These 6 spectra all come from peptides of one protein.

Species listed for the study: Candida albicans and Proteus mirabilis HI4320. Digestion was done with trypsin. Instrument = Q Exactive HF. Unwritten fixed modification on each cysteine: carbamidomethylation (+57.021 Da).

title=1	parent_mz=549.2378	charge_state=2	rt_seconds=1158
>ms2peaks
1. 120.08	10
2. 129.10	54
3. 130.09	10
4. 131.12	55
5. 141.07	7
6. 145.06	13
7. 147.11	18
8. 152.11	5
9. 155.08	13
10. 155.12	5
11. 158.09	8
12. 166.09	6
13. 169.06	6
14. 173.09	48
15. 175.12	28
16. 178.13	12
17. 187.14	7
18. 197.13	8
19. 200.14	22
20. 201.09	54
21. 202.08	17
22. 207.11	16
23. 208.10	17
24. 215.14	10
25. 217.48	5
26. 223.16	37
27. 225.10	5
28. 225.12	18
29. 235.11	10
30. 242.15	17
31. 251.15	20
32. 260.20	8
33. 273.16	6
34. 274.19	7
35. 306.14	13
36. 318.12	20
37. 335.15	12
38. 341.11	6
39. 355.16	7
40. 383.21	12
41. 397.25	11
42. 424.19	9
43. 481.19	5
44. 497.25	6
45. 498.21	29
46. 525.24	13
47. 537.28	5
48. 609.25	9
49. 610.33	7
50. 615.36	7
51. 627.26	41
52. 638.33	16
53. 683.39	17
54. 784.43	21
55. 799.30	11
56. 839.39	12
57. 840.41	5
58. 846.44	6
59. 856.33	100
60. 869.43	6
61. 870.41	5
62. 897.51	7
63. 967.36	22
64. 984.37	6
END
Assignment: LQGGDEYCR
Est. probability: 99%
What each peak is:
175.12 → y1
335.15 → y2
498.21 → y3
627.26 → y4
799.30 → y6
856.33 → y7
984.37 → y8
242.15 → b2
158.09 → y1-NH3
318.12 → y2-NH3
481.19 → y3-NH3
609.25 → y4-H2O
967.36 → y8-NH3
225.12 → b2-NH3
Another precursor seems to contribute: AELTGTQHIK, charge 2, m/z 549.30; its peaks: y1 147.11, b2 201.09, y2 260.20, y3 397.25, y6 683.39, y7 784.43, y8 897.51

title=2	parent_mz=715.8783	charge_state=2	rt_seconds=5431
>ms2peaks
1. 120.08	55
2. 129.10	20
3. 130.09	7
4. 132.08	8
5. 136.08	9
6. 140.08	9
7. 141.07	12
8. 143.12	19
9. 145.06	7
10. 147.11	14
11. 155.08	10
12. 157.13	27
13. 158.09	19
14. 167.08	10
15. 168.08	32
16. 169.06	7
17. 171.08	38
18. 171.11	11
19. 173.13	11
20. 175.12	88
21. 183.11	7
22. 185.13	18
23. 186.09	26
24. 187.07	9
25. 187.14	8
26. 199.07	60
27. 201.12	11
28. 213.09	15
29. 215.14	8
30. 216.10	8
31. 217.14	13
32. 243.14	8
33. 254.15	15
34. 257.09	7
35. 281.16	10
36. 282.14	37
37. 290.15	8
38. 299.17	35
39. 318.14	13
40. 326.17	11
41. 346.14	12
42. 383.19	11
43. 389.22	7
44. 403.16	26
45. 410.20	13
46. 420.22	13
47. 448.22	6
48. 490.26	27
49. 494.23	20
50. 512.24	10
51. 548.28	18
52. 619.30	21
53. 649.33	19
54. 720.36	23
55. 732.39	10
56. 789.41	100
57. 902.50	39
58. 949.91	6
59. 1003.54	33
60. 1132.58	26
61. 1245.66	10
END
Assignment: QGLETLGIETVDR
Est. probability: 99%
What each peak is:
175.12 → y1
290.15 → y2
389.22 → y3
490.26 → y4
619.30 → y5
732.39 → y6
789.41 → y7
902.50 → y8
1003.54 → y9
1132.58 → y10
1245.66 → y11
186.09 → b2
299.17 → b3
168.08 → b2-H2O
169.06 → b2-NH3
281.16 → b3-H2O
282.14 → b3-NH3
410.20 → b4-H2O
512.24 → b5-NH3
158.09 → a2
143.12 → internal GL-CO
171.11 → internal GL
173.13 → internal TV-CO
183.11 → internal TV-H2O
187.14 → internal TL-CO
201.12 → internal TV
215.14 → internal TL
243.14 → internal LE

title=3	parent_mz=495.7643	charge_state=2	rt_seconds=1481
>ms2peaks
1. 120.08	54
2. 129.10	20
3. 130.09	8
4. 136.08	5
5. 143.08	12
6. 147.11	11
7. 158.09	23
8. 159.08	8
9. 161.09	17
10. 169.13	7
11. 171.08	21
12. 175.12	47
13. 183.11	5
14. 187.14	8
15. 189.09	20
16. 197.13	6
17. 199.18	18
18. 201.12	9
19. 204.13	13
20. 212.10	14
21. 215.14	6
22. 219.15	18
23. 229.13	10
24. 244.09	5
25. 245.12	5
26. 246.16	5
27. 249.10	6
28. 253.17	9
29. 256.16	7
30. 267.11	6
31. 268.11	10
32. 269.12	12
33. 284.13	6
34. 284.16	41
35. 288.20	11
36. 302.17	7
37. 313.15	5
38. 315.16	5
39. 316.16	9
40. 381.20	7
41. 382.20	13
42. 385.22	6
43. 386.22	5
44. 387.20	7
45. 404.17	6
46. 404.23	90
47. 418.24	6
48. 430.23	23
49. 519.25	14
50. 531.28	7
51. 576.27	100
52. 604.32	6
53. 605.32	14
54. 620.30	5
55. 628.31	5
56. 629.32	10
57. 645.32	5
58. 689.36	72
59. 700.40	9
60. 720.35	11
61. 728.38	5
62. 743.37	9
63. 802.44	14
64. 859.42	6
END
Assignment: STIIGDASAR
Est. probability: 99%
What each peak is:
175.12 → y1
246.16 → y2
404.23 → y4
519.25 → y5
576.27 → y6
689.36 → y7
802.44 → y8
189.09 → b2
302.17 → b3
158.09 → y1-NH3
229.13 → y2-NH3
316.16 → y3-NH3
386.22 → y4-H2O
387.20 → y4-NH3
171.08 → b2-H2O
284.16 → b3-H2O
161.09 → a2
159.08 → internal AS
187.14 → internal TI-CO
197.13 → internal TI-H2O
215.14 → internal TI
244.09 → internal GDA

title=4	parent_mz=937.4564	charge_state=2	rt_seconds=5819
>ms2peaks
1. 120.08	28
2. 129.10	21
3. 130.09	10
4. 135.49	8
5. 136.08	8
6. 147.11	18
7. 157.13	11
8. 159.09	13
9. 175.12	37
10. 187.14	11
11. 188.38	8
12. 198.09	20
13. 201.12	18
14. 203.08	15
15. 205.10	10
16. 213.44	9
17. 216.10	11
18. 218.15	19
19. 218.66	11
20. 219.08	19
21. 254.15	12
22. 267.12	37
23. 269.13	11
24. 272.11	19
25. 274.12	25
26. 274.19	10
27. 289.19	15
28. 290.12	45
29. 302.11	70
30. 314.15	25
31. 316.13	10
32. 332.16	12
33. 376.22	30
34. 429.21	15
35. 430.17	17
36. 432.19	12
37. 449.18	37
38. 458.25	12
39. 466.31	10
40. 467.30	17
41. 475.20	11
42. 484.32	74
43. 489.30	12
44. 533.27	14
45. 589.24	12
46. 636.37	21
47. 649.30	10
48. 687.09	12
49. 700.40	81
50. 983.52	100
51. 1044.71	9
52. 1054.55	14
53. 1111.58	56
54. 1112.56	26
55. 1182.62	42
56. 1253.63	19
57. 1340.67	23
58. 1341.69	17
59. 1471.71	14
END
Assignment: ISMAMSAAGAPADSEPLVR
Est. probability: 99%
What each peak is:
175.12 → y1
274.19 → y2
484.32 → y4
700.40 → y6
983.52 → y9
1054.55 → y10
1111.58 → y11
1182.62 → y12
1471.71 → y15
201.12 → b2
332.16 → b3
467.30 → y4-NH3
314.15 → b3-H2O
203.08 → internal MA
219.08 → internal SM
272.11 → internal SMA-H2O
290.12 → internal SMA

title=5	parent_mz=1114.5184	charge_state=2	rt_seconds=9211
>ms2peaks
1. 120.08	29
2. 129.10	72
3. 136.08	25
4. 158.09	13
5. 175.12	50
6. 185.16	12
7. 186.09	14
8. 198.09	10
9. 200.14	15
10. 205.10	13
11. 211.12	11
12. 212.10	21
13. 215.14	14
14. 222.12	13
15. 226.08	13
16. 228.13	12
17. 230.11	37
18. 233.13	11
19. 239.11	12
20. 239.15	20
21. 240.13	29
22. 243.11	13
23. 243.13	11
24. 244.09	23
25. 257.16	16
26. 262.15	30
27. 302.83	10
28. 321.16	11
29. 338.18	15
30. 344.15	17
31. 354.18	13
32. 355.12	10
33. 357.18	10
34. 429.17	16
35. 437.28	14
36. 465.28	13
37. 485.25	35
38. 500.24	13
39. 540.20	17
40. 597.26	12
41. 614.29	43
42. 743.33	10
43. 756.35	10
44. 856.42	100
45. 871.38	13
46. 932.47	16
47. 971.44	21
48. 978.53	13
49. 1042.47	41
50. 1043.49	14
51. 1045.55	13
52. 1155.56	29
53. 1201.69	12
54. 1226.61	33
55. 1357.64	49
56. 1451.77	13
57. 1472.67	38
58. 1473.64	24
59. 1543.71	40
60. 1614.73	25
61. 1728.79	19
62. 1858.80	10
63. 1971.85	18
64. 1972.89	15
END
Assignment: KQNENAADMALADLEEFYR
Est. probability: 99%
What each peak is:
175.12 → y1
338.18 → y2
485.25 → y3
743.33 → y5
856.42 → y6
971.44 → y7
1042.47 → y8
1155.56 → y9
1226.61 → y10
1357.64 → y11
1472.67 → y12
1543.71 → y13
1728.79 → y15
1971.85 → y17
257.16 → b2
500.24 → b4
614.29 → b5
756.35 → b7
871.38 → b8
1614.73 → b15
158.09 → y1-NH3
321.16 → y2-NH3
239.15 → b2-H2O
240.13 → b2-NH3
354.18 → b3-NH3
597.26 → b5-NH3
186.09 → internal NA
215.14 → internal LE-CO
226.08 → internal NE-H2O
243.11 → internal QN
243.13 → internal LE
244.09 → internal NE
429.17 → internal NENA
120.08 → immonium F
136.08 → immonium Y

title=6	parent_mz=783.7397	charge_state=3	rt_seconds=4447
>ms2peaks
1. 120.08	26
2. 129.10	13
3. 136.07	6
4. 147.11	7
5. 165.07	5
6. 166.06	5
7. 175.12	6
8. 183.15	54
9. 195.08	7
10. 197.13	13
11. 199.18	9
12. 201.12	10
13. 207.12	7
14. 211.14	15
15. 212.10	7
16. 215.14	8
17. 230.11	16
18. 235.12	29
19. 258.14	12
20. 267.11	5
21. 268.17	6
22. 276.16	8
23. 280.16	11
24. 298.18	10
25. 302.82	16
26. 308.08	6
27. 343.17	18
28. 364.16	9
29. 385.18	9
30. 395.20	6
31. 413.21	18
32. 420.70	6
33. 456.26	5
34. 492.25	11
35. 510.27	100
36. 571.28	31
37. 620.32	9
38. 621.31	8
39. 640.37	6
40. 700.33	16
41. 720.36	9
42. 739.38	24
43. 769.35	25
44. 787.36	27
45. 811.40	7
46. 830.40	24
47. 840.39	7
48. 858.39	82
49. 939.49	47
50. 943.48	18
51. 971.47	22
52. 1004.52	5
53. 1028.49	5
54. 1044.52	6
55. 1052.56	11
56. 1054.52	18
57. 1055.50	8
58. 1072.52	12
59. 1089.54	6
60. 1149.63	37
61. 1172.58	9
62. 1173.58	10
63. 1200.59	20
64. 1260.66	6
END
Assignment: RADIDESALTQPISLTQPHEK
Est. probability: 99%
What each peak is:
147.11 → y1
276.16 → y2
413.21 → y3
510.27 → y4
739.38 → y6
939.49 → y8
1052.56 → y9
1149.63 → y10
343.17 → b3
456.26 → b4
571.28 → b5
700.33 → b6
787.36 → b7
858.39 → b8
971.47 → b9
1072.52 → b10
1200.59 → b11
129.10 → y1-H2O
258.14 → y2-H2O
395.20 → y3-H2O
492.25 → y4-H2O
620.32 → y5-H2O
621.31 → y5-NH3
1260.66 → y11-NH3
769.35 → b7-H2O
385.18 → b7-H2O 2+
840.39 → b8-H2O
420.70 → b8-H2O 2+
1054.52 → b10-H2O
1055.50 → b10-NH3
830.40 → a8
1044.52 → a10
183.15 → internal PI-CO
197.13 → internal LT-H2O
201.12 → internal IS
207.12 → internal PH-CO
211.14 → internal PI
212.10 → internal TQ-H2O
215.14 → internal LT
230.11 → internal TQ
235.12 → internal PH
267.11 → internal HE
280.16 → internal PIS-H2O
298.18 → internal PIS
364.16 → internal PHE
640.37 → internal PISLTQ

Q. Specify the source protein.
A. Arginine--tRNA ligase (argS, B4ETN5, Proteus mirabilis).

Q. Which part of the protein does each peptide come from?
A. ISMAMSAAGAPADSEPLVR (11-29), STIIGDASAR (135-144), KQNENAADMALADLEEFYR (176-194), LQGGDEYCR (217-225), RADIDESALTQPISLTQPHEK (473-493), QGLETLGIETVDR (563-575).

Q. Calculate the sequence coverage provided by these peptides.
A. Of the 576 residues in the protein, the peptides cover 91, or 16%.